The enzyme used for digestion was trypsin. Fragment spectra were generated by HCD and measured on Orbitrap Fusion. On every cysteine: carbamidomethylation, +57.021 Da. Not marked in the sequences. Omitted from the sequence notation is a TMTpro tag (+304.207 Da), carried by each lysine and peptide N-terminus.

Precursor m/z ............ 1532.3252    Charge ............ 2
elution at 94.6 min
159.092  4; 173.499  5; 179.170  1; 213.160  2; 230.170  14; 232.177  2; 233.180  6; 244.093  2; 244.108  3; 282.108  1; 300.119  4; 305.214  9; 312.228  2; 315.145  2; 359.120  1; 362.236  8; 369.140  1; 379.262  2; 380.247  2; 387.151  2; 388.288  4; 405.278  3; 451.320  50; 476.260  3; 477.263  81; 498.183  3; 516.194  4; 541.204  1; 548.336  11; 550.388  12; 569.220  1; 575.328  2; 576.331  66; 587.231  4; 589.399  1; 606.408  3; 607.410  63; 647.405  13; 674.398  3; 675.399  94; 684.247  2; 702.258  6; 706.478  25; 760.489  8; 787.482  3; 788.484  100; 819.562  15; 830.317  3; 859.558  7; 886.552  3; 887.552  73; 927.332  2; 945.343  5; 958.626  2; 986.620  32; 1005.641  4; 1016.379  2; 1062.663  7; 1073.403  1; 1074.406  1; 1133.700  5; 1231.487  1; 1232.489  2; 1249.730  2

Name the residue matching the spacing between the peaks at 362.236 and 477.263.
The two peaks differ by 115.027; this matches aspartate (D), residue mass 115.027.

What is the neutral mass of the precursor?
Result 3062.636 Da; calc: (m/z − 1.00728) × 2.

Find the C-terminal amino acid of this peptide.
Lysine [K].

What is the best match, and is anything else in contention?
GDVVLVVPSDSEADQDAGWLVGVK
Est. probability: 0.99
Competing matches: none in contention

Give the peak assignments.
788.48	b5
675.40	b4
477.26	b2
887.55	b6
576.33	b3
607.41	y3
451.32	y1
986.62	b7
706.48	y4
819.56	y5
647.41	a4
550.39	y2
548.34	a3
305.21	tag ion
362.24	b1
760.49	a5
1062.66	y7
859.56	a6
1133.70	y8
159.09	W immonium
300.12	internal PSD
516.19	internal PSDSE
587.23	internal PSDSEA
1005.64	y6
244.11	internal GW
387.15	internal PSDS
958.63	a7
213.16	internal VL
315.15	internal AGW
312.23	internal VVL
244.09	internal DQ
282.11	internal PSD-18
589.40	y3-18
359.12	internal DQD

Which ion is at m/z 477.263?
m/z 477.263 is labelled b2, which refers to the first 2 residues (GD), charge 1+.